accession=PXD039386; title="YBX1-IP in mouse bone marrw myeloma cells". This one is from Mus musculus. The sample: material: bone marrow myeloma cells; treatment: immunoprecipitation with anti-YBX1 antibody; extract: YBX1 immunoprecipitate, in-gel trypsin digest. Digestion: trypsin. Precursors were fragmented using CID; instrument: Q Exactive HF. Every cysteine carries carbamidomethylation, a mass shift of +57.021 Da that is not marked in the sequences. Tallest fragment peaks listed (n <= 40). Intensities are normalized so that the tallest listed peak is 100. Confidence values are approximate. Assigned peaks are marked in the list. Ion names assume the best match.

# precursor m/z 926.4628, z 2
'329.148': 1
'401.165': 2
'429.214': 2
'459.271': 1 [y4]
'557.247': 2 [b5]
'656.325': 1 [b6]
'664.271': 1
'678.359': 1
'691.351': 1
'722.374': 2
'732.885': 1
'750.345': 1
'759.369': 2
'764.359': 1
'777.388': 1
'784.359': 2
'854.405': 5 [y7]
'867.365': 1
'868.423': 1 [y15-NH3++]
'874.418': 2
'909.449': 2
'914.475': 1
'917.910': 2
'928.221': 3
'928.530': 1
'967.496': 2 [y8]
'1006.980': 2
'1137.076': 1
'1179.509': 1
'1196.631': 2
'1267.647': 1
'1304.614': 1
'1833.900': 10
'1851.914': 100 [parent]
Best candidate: VAEQEVQTIHEENVAR
Match probability: 90%
Not ruled out: n/a
Calculated mass: 1850.9123 Da
Precursor error: -0.7 ppm
Intensity explained: 70%
Cleavages seen: 5 of 15
Taxon: Mus musculus
Precursor neutral mass: 1850.911 Da